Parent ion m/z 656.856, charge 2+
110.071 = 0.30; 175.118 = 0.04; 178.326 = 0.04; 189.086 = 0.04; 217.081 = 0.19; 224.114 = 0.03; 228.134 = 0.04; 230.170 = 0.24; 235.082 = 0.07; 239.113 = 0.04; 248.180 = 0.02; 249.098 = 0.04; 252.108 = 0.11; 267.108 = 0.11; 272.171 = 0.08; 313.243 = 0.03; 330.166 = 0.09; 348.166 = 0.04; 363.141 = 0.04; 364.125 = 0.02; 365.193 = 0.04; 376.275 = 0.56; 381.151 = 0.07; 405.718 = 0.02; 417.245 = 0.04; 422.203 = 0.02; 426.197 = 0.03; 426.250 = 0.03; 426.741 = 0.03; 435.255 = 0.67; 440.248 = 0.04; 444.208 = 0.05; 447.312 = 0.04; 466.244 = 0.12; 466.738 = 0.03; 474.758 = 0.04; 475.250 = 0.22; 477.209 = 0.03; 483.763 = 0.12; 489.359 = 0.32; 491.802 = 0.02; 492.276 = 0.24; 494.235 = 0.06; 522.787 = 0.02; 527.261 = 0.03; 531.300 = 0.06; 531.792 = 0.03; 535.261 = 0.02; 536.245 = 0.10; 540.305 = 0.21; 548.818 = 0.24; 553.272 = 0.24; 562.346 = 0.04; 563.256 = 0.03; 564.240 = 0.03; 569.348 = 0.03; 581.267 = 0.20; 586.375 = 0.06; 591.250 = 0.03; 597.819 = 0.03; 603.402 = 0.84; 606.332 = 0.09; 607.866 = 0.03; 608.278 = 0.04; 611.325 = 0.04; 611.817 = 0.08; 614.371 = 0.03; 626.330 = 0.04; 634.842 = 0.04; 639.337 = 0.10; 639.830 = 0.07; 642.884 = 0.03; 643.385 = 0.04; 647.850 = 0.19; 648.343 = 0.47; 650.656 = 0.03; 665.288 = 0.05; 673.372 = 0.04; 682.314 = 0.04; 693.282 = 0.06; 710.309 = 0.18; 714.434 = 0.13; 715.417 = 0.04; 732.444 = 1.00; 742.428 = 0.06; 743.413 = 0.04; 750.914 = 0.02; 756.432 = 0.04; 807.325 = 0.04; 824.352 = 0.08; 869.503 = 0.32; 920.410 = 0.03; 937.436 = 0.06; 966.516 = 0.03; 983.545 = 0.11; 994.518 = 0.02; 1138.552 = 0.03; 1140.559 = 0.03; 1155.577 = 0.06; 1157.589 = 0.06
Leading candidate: TDLNHENLK[TMT6plex]
ID confidence: 0.99
Formula: C53[13C]4H94N15[15N]O19 | Backbone bonds with an ion: 8 of 8 | Protein: Creatine kinase M-type (Ckm, P07310) | Location: 108-116 | Protein's organism: Mus musculus | Measured neutral mass: 1311.697 Da | Order taken from the database: none
Interpreted peaks: 732.444 = y4, 603.402 = y3, 435.255 = y5²⁺, 376.275 = y1, 648.343 = precursor-NH3²⁺, 489.359 = y2, 869.503 = y5, 110.071 = immonium H, 492.276 = y6²⁺, 553.272 = a5, 548.818 = y7²⁺, 230.170 = cleaved tag, 540.305 = y7-NH3²⁺, 581.267 = b5, 217.081 = b2, 647.850 = precursor-H2O²⁺, 710.309 = b6, 714.434 = y4-H2O, 483.763 = y6-NH3²⁺, 983.545 = y6, 267.108 = int. HE, 252.108 = int. NH, 330.166 = b3, 606.332 = y8²⁺, 824.352 = b7, 381.151 = int. NHE, 586.375 = y3-NH3, 494.235 = int. LNHE, 937.436 = b8, 693.282 = b6-NH3, 444.208 = b4, 807.325 = b7-NH3, 715.417 = y4-NH3, 682.314 = a6, 189.086 = a2, 239.113 = int. HE-CO, 365.193 = int. LNH, 363.141 = int. NHE-H2O, 228.134 = int. LN, 249.098 = int. HE-H2O, 966.516 = y6-NH3, 564.240 = b5-NH3, 563.256 = b5-H2O, 426.741 = y5-NH3²⁺, 224.114 = int. NH-CO, 597.819 = y8-NH3²⁺, 426.250 = y5-H2O²⁺, 920.410 = b8-NH3, 426.197 = b4-H2O

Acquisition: Species of origin: Mus musculus. The study asks how the natural compound Corylin delays aging in mice, using proteome, phosphoproteome and lysine acetylome profiling of quadriceps, kidney and liver from male and female mice. Young, aged, and aged Corylin-treated mice are compared, with samples multiplexed by TMT 10-plex labeling alongside a pooled reference channel. These runs are the phosphoproteome part. Recorded for this sample: strain: C57BL/6J; material: quadriceps muscle; extract: TiO2 phosphopeptide enrichment (acetyl-lysine flow-through); sex: female; mixed groups: young, aged, aged + Corylin, pooled reference. Protein cleavage by trypsin. Acquisition instrument: Orbitrap Fusion Lumos.